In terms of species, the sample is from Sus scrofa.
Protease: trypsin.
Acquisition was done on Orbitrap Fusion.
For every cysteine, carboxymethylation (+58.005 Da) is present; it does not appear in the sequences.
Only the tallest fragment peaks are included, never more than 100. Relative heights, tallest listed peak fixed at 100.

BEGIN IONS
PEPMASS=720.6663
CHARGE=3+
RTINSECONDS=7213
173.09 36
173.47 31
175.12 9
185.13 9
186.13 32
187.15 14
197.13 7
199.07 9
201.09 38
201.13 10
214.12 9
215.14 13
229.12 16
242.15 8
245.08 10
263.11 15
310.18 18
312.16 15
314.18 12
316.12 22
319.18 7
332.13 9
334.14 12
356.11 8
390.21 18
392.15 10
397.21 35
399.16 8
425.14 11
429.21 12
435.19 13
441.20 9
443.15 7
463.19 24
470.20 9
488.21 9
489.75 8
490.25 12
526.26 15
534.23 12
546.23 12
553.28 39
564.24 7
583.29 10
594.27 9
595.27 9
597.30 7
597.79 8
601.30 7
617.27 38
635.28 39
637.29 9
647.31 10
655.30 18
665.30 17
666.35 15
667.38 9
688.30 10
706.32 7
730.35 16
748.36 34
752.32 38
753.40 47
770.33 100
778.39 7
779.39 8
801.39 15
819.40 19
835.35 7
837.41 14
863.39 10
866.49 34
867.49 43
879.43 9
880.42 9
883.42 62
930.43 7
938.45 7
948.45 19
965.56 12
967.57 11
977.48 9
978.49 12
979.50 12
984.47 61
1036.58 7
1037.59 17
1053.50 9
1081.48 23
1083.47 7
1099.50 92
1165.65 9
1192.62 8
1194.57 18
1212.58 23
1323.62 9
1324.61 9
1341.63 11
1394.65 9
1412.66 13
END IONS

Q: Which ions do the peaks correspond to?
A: y2 310.18, y3 397.21, y4 526.26, y5 655.30, y6 770.33, y7 883.42, y8 984.47, y9 1099.50, y10 1212.58, y11 1341.63, y12 1412.66, b2 173.09, b4 435.19, b5 564.24, b6 635.28, b7 748.36, b8 819.40, b9 948.45, y5-H2O 637.29, y6-H2O 752.32, y9-H2O 1081.48, y10-H2O 1194.57, y10-H2O++ 597.79, y11-H2O 1323.62, y12-H2O 1394.65, b5-H2O 546.23, b6-H2O 617.27, b7-H2O 730.35, b8-H2O 801.39, b9-H2O 930.43, internal AI 185.13, internal TL-CO 187.15, internal TL-H2O 197.13, internal EA 201.09, internal LD-CO 201.13, internal TL 215.14, internal LD 229.12, internal DE 245.08, internal FD 263.11, internal EAI 314.18, internal DEA 316.12, internal FDE 392.15, internal DEAI 429.21, internal AFDE 463.19, y11-H2O isotope 1324.61

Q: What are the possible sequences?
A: TAFDEAIAELDTLS[+27.9949]EESYK
Match confidence: good, 90%

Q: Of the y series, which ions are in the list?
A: y2, y3, y4, y5, y6, y7, y8, y9, y10, y11 and y12.

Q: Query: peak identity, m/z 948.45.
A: The m/z 948.45 peak is b9, meaning the first 9 residues (TAFDEAIAE), charge 1+.

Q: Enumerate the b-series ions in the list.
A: b2, b4, b5, b6, b7, b8 and b9.